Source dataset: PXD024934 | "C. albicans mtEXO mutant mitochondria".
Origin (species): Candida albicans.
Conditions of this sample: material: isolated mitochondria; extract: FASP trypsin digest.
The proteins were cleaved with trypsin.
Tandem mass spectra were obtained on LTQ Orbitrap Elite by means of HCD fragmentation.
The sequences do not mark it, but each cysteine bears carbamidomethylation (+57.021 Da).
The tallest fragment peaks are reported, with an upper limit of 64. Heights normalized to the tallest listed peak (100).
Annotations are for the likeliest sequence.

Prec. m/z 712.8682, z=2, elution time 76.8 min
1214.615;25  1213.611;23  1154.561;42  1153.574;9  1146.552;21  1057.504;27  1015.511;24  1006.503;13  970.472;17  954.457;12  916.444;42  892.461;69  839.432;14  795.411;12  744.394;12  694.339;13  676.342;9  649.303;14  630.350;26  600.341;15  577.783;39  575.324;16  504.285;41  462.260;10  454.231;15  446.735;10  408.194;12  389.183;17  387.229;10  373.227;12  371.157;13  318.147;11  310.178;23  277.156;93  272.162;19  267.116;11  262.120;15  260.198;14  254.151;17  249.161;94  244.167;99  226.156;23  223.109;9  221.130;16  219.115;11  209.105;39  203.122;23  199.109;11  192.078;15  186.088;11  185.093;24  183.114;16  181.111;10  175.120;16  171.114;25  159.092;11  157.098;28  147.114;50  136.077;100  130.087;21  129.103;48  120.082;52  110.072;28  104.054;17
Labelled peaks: 120.082: imm. F, 129.103: y1-H2O, 130.087: y1-NH3, 136.077: imm. Y, 147.114: y1, 171.114: b2, 226.156: y2-H2O, 244.167: y2, 254.151: b3-H2O, 272.162: b3, 318.147: internal PGY, 389.183: internal PGYA, 446.735: y8++, 504.285: y4, 575.324: y5, 649.303: internal PGYAPY, 795.411: y7, 892.461: y8, 1006.503: y9, 1153.574: y10
Proposed sequence: LGTFNPGYAPYPK
Probability: 99%
Alternative assignments: none in contention
Molecular formula: C69H97N15O18 | Calculated monoisotopic mass: 1423.7136 Da | Precursor mass error: +5.8 ppm | Bond coverage: 9 of 12 | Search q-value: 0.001 | Precursor neutral mass: 1423.722 Da | Order taken from the database: L1-G2, G7-Y8, P10-Y11